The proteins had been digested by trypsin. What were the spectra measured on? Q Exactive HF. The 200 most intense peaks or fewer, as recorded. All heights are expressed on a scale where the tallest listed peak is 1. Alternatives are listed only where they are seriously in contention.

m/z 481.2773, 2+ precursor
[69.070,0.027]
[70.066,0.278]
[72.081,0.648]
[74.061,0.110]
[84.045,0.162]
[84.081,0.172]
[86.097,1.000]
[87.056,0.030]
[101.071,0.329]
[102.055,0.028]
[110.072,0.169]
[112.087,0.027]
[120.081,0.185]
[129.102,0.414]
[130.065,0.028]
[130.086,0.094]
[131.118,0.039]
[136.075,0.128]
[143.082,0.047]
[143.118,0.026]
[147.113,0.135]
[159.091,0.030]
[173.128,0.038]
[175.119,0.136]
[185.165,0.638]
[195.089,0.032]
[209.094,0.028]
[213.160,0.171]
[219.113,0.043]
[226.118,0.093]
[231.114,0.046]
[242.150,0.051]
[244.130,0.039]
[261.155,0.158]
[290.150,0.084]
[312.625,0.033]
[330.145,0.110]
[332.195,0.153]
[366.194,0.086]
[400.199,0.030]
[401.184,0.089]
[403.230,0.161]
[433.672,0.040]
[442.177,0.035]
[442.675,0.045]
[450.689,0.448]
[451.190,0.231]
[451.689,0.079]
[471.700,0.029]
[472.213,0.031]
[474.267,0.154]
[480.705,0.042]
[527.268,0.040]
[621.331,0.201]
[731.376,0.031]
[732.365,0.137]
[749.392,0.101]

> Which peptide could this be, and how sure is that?
VLQFAAANK
Conf.: confident, 99%

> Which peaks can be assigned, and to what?
86.097,imm(L/I)
72.081,imm(V)
185.165,a2
129.102,y1-H2O
101.071,imm(Q)
621.331,y6
120.081,imm(F)
84.081,imm(K-NH3)
213.160,b2
84.045,imm(Q-NH3)
403.230,y4
261.155,y2
474.267,y5
332.195,y3
732.365,y7-NH3
147.113,y1
749.392,y7
130.086,y1-NH3
290.150,internal FAA
242.150,internal LQ
143.082,internal AA
219.113,internal FA
244.130,y2-NH3
87.056,imm(N)

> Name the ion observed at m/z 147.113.
The identity of the m/z 147.113 peak is y1: the last residue (K), charge 1+.